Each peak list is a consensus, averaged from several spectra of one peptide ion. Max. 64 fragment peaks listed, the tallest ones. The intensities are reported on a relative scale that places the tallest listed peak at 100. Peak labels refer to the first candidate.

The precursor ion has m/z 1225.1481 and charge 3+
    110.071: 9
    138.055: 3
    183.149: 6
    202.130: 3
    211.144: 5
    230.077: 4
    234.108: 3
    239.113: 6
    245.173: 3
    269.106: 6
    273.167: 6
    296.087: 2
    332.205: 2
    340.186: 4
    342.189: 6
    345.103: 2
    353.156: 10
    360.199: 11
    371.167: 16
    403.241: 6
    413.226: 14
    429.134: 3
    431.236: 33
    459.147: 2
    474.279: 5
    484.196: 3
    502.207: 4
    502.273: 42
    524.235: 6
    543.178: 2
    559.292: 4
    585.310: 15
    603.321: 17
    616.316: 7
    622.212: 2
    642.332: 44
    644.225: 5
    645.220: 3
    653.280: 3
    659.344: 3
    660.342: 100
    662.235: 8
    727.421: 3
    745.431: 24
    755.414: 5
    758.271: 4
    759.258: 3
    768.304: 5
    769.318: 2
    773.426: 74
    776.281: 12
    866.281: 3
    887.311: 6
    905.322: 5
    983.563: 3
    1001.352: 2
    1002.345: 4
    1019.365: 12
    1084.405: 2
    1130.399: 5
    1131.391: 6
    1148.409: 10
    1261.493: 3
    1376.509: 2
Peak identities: 660.342 [b7], 773.426 [b8], 642.332 [b7-18], 502.273 [b5], 431.236 [b4], 745.431 [a8], 603.321 [b6], 371.167 [y3], 585.310 [b6-18], 413.226 [b4-18], 1019.365 [y8], 776.281 [y6], 360.199 [b3], 353.156 [y3-18], 1148.409 [y9], 110.071 [H immonium], 662.235 [y5], 342.189 [b3-18], 403.241 [a4], 183.149 [internal IP-28], 273.167 [b2], 239.113 [internal HT], 269.106 [internal MH], 887.311 [y7-18], 1131.391 [y9-17], 211.144 [internal IP], 905.322 [y7], 755.414 [b8-18], 644.225 [y5-18], 1130.399 [y9-18], 474.279 [a5], 340.186 [internal PLE], 502.207 [y4], 1002.345 [y8-17], 230.077 [internal ND], 758.271 [y6-18], 759.258 [y6-17], 202.130 [b1], 1261.493 [y10], 245.173 [a2], 429.134 [internal C(cam)MH], 234.108 [y2], 484.196 [y4-18], 983.563 [b10], 645.220 [y5-18+i], 345.103 [internal DND], 1001.352 [y8-18], 543.178 [internal NC(cam)MH], 622.212 [internal PLES(ph)D], 1376.509 [y11], 459.147 [internal NDND], 332.205 [a3]
Match: (itraq4)-GASAATGIPLES(ph)DEDSNDNDNDLENENC(cam)MHTN
Posterior probability: 80%
Runners-up: (itraq4)-GASAATGIPLESDEDS(ph)NDNDNDLENENC(cam)MHTN (prob. 15%)
Taxon: Mus musculus

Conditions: Origin (species): Mus musculus. The peptide ions were fragmented by HCD.